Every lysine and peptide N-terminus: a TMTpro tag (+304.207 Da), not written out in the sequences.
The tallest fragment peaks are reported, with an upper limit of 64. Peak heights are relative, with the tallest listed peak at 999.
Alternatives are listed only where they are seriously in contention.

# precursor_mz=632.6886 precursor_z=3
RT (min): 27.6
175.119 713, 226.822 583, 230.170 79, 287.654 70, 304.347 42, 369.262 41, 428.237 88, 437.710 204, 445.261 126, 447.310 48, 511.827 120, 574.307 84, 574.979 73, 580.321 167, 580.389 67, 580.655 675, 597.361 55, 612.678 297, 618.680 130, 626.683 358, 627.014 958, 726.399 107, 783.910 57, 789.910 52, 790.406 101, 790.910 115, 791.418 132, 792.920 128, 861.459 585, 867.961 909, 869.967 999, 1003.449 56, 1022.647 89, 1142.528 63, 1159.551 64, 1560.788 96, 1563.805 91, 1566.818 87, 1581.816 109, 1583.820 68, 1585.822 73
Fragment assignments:
175.119 y1 +R
445.261 y3 +NR
574.307 y4 +E
287.654 y4²⁺
437.710 y7²⁺ +GNE
1003.449 y8 +E
1159.551 y10 +GV
369.262 b1²⁺ +K
447.310 b3²⁺ +GV
1022.647 b4 +E
511.827 b4²⁺
597.361 b6²⁺ +GN
726.399 b8²⁺ +EE
861.459 b10²⁺ +NR
428.237 y3-NH3
1142.528 y10-NH3
626.683 precursor-H2O³⁺
627.014 precursor-NH3³⁺
Suggested sequence: KGVEGNEENRR (confident)
PTMs: only the fixed ones; Elemental formula: C66[13C]14H136N22[15N]4O26; Error: -1.6 ppm; Backbone bonds with an ion: 7 of 10; Source protein: ABC-type transport system involved in gliding motility (gldG, Q6MP41); Organism: Bdellovibrio bacteriovorus; Stretches of unproven order: G2-V3, G5-N6, N9-R10

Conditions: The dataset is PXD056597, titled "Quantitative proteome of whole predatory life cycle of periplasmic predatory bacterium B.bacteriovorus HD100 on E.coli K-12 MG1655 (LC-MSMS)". organism=Bdellovibrio bacteriovorus HD100. Experimental condition: strain: HD100 and K-12 MG1655; material: cell pellet; genotype: wild type; medium: Ca/HEPES buffer. Protein cleavage by trypsin. Mass spectrometer: Orbitrap Fusion Lumos.